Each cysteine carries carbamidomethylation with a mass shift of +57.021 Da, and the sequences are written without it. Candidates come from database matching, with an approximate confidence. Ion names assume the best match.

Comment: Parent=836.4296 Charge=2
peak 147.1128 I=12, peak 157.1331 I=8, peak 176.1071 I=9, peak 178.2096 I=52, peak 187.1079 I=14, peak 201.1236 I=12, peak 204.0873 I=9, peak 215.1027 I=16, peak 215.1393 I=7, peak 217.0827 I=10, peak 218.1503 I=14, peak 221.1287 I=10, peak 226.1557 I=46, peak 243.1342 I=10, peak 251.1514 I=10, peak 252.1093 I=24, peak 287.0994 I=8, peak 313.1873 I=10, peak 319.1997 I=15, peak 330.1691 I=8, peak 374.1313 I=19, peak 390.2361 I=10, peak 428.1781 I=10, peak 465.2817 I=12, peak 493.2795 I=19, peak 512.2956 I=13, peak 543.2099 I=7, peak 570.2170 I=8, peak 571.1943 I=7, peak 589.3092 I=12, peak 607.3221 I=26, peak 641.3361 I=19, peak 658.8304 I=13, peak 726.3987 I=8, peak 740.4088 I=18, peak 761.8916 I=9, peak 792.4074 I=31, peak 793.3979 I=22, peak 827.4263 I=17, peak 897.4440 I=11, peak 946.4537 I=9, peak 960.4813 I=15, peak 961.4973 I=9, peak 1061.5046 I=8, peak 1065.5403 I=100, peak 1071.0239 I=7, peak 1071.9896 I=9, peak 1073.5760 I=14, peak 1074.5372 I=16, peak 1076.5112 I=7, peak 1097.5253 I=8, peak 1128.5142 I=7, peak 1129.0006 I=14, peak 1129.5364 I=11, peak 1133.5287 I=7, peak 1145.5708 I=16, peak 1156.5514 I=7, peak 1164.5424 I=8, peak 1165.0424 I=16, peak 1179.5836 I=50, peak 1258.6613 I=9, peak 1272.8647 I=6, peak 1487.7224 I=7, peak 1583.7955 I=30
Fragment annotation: y1 +K = 147.11, y2 +A = 218.15, y3 +T = 319.20, y4 +A = 390.24, y8 = 897.44, y10 +PA = 1065.54, y11 +N = 1179.58, y12²⁺ +H = 658.83, b2 +EL = 243.13, b4 +LH = 493.28, b5 +N = 607.32, y2-NH3 = 201.12, b5-H2O = 589.31, a2 = 215.14, a4 = 465.28, precursor-H2O²⁺ = 827.43
Putative IDs:
#1 ELLHNPAFCSLATAK | 0.99
Mods: only the fixed ones
Chemical formula: C74H118N20O22S
Theoretical neutral mass: 1670.8450 Da
Explained intensity: 35%
Backbone bonds with an ion: 9 of 14
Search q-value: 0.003
Specificity: one end was not made by the enzyme
Order taken from the database: E1-L2, P6-A7, F8-L11

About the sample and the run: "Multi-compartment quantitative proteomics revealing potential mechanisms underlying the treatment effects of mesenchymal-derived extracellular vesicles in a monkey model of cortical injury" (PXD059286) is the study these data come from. The sample originates from Macaca mulatta. Experimental condition: material: depleted plasma; health: cortical injury of primary motor cortex; time: 14 days after injury (before second infusion). The proteins were cleaved with trypsin. Which instrument and fragmentation? Orbitrap Fusion Lumos and HCD.